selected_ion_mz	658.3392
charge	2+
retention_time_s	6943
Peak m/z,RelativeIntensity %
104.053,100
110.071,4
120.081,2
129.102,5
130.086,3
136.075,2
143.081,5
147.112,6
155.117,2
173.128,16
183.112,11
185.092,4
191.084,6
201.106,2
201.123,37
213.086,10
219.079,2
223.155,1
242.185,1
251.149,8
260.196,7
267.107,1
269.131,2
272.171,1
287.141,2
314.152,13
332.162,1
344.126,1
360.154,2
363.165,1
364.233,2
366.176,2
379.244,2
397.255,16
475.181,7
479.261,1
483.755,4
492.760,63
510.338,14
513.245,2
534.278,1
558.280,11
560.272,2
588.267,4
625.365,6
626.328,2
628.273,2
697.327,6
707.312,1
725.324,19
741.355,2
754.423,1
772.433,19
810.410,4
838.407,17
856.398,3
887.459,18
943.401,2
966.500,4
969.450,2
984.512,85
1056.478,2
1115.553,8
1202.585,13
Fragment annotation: y1+ 147.11, y2+ 260.20, y3+ 397.26, y4+ 510.34, y5+ 625.37, y6+ 772.43, y7+ 887.46, y8+ 984.51, y8++ 492.76, y9+ 1115.55, y9++ 558.28, y10+ 1202.59, b2+ 201.12, b3+ 332.16, b9+ 1056.48, y1-H2O+ 129.10, y1-NH3+ 130.09, y2-H2O+ 242.19, y3-H2O+ 379.24, y6-H2O+ 754.42, y8-H2O+ 966.50, y8-H2O++ 483.76, b2-H2O+ 183.11, b3-H2O+ 314.15, a2+ 173.13, int. PD-CO 185.09, int. SM-CO 191.08, int. PD 213.09, int. SM 219.08, int. LH-CO 223.16, int. LH 251.15, int. MPD 344.13, int. PDF 360.15, int. LHL 364.23, int. DLH 366.18, int. PDFD 475.18, int. DLHL 479.26, int. FDLH 513.25, int. PDFDL 588.27, int. PDFDLH 725.32, immonium M 104.05, immonium H 110.07, immonium F 120.08
Proposed peptide: ISMPDFDLHLK (99%)
Calculated mass: 1314.6642 Da
Mass error: -0.3 ppm
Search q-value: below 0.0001

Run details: The study covers Homo sapiens and Mus musculus. Cleaved with trypsin. For these measurements the instrument was Q Exactive.